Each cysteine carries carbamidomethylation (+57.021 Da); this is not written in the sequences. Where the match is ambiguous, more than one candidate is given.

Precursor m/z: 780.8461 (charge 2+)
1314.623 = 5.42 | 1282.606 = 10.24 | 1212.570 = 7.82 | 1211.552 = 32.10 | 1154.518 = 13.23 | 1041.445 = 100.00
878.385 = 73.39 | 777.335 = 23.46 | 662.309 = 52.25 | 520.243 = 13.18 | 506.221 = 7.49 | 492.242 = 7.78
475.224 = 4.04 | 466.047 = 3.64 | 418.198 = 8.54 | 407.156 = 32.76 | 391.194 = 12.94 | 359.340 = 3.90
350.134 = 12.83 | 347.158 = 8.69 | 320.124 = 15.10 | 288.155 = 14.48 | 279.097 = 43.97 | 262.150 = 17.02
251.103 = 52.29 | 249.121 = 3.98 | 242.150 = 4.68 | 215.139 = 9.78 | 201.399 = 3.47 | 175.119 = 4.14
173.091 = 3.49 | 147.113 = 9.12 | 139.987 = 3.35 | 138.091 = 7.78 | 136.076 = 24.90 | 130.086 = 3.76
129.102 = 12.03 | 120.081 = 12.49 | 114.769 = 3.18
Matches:
1. DYAGLYTDGVDESR (0.99)
Mods: none | Formula: C66H97N17O27 | Monoisotopic mass: 1559.6740 Da | Error: +2.3 ppm | Explained intensity: 79% | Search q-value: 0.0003 | Source protein: TonB-linked outer membrane protein, SusC/RagA family (SAMN05444388_11739, A0A1M5VFT2) | Protein positions: 273-286 | Species: Flavobacterium johnsoniae | Neutral mass: 1559.678 Da | Order not fixed by the main ion series: D1-Y2, G9-V10
Peaks accounted for:
136.076 → Y immonium
175.119 → y1
242.150 → AGL internal
251.103 → a2
262.150 → y2
279.097 → b2
350.134 → b3
391.194 → y3
407.156 → b4
492.242 → a5
506.221 → y4
520.243 → b5
662.309 → y6
777.335 → y7
878.385 → y8
1041.445 → y9
1154.518 → y10
1211.552 → y11
1282.606 → y12

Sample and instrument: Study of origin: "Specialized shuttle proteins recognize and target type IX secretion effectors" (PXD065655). The specimen is from Flavobacterium johnsoniae. Sample conditions: strain: CJ1827 (streptomycin-resistant derivative of ATCC 17061); material: cell lysate; medium: Casitone Yeast Extract (CYE); extract: anti-GFP co-immunoprecipitation after DSSO cross-linking. The protein sample was treated with trypsin for digestion. The mass spectrometer was Q Exactive Plus. Note that fragments of known charge are reported as if singly charged.